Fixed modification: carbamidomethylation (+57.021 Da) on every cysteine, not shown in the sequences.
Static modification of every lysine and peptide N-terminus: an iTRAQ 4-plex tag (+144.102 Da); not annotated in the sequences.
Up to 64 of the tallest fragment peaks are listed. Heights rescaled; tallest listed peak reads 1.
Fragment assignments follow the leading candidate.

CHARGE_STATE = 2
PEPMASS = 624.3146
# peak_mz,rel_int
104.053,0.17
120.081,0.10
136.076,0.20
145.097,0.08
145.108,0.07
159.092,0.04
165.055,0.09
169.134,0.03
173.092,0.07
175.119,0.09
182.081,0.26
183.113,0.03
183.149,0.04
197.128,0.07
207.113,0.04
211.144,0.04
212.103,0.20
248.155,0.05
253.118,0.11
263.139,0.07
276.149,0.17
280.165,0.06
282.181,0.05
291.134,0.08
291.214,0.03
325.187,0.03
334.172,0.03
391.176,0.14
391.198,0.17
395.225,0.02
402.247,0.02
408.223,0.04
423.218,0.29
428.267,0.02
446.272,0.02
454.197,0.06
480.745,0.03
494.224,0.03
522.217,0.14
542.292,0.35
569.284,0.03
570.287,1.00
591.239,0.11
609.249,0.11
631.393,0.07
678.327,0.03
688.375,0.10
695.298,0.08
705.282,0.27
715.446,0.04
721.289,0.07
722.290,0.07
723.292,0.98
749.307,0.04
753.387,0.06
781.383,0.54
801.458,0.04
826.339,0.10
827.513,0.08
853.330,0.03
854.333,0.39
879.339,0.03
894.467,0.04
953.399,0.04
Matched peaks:
570.287: b3
781.383: b5
542.292: a3
423.218: b2
182.081: y1
136.076: Y immonium
212.103: int. PN
104.053: M immonium
276.149: b1
253.118: y2
120.081: F immonium
145.097: int. TA-CO
173.092: int. TA
145.108: whole tag
753.387: a5
248.155: a1
894.467: b6
325.187: int. PNL
395.225: a2
Peptide: MFFPNLTAY
Match probability: 0.99
Alternatives: none found
Chemical formula: C58[13C]3H86N11[15N]O14S | Calculated mass: 1246.6178 Da | Intensity explained: 48% | Cleavages seen: 7 of 8 | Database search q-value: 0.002 | Protein match: Nucleoside diphosphate kinase homolog 5 (Nme5, Q99MH5) | Location: 65-73 | Taxon: Mus musculus | Specificity: one end was not made by the enzyme | Order taken from the database: P4-N5

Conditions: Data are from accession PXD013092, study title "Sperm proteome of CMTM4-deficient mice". Sample: Mus musculus. Recorded for this sample: material: sperm; itraq mix: Cmtm4 knockout and wild type. Proteins were digested with trypsin. Instrument of acquisition: Q Exactive.